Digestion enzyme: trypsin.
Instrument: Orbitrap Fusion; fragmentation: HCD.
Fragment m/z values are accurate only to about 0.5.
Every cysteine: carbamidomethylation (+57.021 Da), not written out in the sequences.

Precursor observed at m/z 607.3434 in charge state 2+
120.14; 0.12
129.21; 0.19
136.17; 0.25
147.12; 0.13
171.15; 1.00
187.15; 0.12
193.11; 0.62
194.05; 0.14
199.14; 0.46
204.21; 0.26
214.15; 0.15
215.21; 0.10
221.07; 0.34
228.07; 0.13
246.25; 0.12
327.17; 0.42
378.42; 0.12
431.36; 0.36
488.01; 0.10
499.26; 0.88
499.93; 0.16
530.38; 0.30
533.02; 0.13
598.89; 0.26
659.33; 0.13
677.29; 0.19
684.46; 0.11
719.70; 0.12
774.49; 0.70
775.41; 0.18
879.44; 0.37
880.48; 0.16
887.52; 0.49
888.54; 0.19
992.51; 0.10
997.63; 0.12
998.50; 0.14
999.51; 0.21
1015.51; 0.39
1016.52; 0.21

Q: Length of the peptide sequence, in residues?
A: The peptide has 11 residues.

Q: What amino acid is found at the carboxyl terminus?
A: K, lysine.

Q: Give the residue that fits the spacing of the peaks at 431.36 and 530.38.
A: That is a gap of 99.02, so it matches valine (V) (residue mass 99.07).

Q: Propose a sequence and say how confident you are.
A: {"VVQLDEVNLGK": 0.99}

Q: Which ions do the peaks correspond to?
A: y1-H2O 129.21; y1 147.12; a2 171.15; y2-NH3 187.15; b2 199.14; y2 204.21; b3 327.17; y4 431.36; y5 530.38; y6 659.33; b6 684.46; y7 774.49; y7 M+1 775.41; b8-H2O 879.44; y8 887.52; y8 M+1 888.54; b9-H2O 992.51; y9-H2O 997.63; y9-NH3 998.50; y9 1015.51; y9 M+1 1016.52

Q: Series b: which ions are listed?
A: b2, b3 and b6.

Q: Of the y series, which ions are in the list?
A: y1, y2, y4, y5, y6, y7, y8 and y9.